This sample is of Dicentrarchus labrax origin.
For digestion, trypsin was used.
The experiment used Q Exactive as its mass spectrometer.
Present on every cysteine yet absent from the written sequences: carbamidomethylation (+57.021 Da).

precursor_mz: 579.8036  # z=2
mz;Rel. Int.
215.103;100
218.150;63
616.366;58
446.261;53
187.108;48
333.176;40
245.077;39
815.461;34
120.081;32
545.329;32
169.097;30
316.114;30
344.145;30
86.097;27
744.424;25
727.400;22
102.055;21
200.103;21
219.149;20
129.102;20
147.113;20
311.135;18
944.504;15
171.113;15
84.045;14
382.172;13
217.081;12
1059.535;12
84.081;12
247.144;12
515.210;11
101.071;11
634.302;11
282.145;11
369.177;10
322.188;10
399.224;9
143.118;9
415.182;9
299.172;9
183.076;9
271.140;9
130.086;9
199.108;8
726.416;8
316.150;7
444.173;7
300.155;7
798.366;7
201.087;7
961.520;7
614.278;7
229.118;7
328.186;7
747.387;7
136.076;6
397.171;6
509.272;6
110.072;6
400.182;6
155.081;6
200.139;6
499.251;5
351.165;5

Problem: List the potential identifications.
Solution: VDEAQAVLDAK, probability 99%

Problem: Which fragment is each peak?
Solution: 84.045 [Imm-E-H2O], 84.081 [Imm-K-NH3], 86.097 [Imm-L/I], 101.071 [Imm-Q], 102.055 [Imm-E], 129.102 [y1-H2O+], 130.086 [y1-NH3+], 143.118 [int AV-CO], 147.113 [y1+], 171.113 [int AV], 183.076 [int EA-H2O], 187.108 [a2+], 200.103 [int AQ], 200.139 [y2-H2O+], 201.087 [int EA], 215.103 [b2+], 217.081 [int DE-CO], 218.150 [y2+], 229.118 [int LD], 245.077 [int DE], 271.140 [int AQA], 299.172 [int QAV], 300.155 [int LDA], 316.114 [int DEA], 316.150 [a3+], 328.186 [int VLD], 333.176 [y3+], 344.145 [b3+], 397.171 [b4-H2O+], 399.224 [int AVLD], 400.182 [int EAQA], 415.182 [b4+], 444.173 [int DEAQ], 446.261 [y4+], 545.329 [y5+], 614.278 [b6+], 616.366 [y6+], 726.416 [y7-H2O+], 727.400 [y7-NH3+], 744.424 [y7+], 815.461 [y8+], 944.504 [y9+], 1059.535 [y10+]

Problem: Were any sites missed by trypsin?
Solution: The peptide contains none.